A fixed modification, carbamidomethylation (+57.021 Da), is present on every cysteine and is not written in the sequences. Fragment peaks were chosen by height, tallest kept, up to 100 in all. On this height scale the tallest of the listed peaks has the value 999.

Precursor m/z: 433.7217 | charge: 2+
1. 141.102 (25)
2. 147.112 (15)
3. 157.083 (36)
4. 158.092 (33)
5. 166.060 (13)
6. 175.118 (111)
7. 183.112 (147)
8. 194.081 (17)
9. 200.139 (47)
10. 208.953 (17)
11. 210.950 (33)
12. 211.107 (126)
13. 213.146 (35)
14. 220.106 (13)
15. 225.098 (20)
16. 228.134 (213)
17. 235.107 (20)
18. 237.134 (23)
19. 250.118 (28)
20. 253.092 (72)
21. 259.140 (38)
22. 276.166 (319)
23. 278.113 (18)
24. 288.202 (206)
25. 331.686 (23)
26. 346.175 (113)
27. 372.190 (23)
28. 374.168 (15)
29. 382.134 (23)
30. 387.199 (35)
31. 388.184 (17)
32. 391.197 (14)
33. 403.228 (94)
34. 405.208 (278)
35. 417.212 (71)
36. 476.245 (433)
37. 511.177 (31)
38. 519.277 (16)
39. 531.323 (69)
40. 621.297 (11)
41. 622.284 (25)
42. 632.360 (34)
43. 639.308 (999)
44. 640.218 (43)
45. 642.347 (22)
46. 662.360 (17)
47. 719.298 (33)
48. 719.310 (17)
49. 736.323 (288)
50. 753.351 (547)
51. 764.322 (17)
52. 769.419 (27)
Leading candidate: LNYAETR (confidence 99%)
Chemical formula: C37H59N11O13 | Calculated monoisotopic mass: 865.4294 Da | Mass error: -0.6 ppm | Backbone bonds with an ion: 6 of 6 | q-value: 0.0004 | Order taken from the database: none
Matched peaks: 158.092 y1-NH3, 175.118 y1, 200.139 a2, 211.107 b2-NH3, 228.134 b2, 235.107 int(YA), 250.118 int(NY-CO), 259.140 y2-NH3, 276.166 y2, 278.113 int(NY), 374.168 b3-NH3, 387.199 y3-H2O, 388.184 y3-NH3, 391.197 b3, 405.208 y3, 476.245 y4, 621.297 y5-H2O, 622.284 y5-NH3, 639.308 y5, 736.323 y6-NH3, 753.351 y6

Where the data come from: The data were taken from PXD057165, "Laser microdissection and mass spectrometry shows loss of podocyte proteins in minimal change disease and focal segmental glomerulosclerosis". Source organism: Homo sapiens. enzyme=trypsin. MS/MS acquired on Q Exactive.